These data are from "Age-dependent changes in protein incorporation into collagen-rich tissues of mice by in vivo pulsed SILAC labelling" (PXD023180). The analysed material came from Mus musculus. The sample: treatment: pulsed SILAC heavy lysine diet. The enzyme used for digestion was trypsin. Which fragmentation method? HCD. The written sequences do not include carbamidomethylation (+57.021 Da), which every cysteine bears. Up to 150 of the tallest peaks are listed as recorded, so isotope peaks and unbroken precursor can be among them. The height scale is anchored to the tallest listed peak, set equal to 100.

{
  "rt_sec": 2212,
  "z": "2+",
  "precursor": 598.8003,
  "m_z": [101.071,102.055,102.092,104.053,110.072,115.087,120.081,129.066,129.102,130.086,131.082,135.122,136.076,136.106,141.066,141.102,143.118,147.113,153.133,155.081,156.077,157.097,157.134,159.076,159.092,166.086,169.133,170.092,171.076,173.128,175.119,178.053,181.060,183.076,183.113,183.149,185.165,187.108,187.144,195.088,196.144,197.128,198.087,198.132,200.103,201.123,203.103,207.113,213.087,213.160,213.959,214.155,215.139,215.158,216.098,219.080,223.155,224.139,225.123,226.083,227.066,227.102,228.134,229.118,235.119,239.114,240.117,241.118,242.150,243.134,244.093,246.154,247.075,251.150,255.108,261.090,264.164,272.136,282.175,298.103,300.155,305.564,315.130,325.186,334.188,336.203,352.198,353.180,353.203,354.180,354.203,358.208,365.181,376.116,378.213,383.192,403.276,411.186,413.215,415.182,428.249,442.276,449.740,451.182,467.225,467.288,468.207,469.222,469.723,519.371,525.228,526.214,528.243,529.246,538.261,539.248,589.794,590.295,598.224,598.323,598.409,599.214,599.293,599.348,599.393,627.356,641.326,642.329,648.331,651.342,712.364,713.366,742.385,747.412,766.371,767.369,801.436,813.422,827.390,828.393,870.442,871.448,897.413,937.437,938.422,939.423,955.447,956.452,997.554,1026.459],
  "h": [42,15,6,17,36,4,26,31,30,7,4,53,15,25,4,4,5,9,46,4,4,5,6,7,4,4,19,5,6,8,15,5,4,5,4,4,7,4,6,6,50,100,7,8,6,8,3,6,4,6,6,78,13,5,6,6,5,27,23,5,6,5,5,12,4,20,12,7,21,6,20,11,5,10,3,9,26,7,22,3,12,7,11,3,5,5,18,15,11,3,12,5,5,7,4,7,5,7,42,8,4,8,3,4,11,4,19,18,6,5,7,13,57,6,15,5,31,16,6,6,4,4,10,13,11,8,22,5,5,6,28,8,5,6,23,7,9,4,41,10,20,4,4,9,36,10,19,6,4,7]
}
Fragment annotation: 214.155 is a2 | 528.243 is y4 | 135.122 is y1-H2O | 153.133 is y1 | 413.215 is y3 | 101.071 is a1 | 827.390 is y7 | 938.422 is y8-NH3 | 589.794 is p-H2O^2+ | 712.364 is y6 | 224.139 is b2-H2O | 264.164 is y2-H2O | 136.106 is y1-NH3 | 766.371 is b7-H2O | 225.123 is b2-NH3 | 641.326 is y5 | 282.175 is y2 | 242.150 is b2 | 244.093 is int. QD | 955.447 is y8 | 468.207 is b4-NH3 | 469.222 is y8-H2O^2+ | 352.198 is b3-H2O | 104.053 is imm M | 590.295 is p-H2O^2+ 13C | 353.180 is b3-NH3 | 102.055 is imm E | 538.261 is b5-H2O | 229.118 is int. ID | 300.155 is int. DAI | 467.225 is b4-H2O | 315.130 is int. QDA | 939.423 is y8-NH3 13C | 828.393 is y7 13C | 937.437 is y8-H2O | 261.090 is int. ME | 415.182 is int. DAID | 201.123 is int. ID-CO | 713.366 is y6 13C | 1026.459 is b9-H2O | 376.116 is int. DME | 767.369 is b7-H2O 13C | 469.723 is y8-H2O^2+ 13C | 219.080 is int. DM-CO | 216.098 is int. QD-CO | 651.342 is b6-H2O | 529.246 is y4 13C | 956.452 is y8 13C | 539.248 is b5-NH3 | 247.075 is int. DM | 215.158 is a2 13C | 642.329 is y5 13C | 897.413 is b8-H2O | 354.180 is b3-NH3 13C
Rank 1: QIQDAIDMEK(+6.02) - 99%
Modified residues: a heavy SILAC label on K10; Formula: C43[13C]6H83N13O19S; Matched intensity: 54%; Bonds covered: 8 of 9; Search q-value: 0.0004; From protein: ATP synthase peripheral stalk subunit b, mitochondrial (Atp5pb, Q9CQQ7); Location: 145-154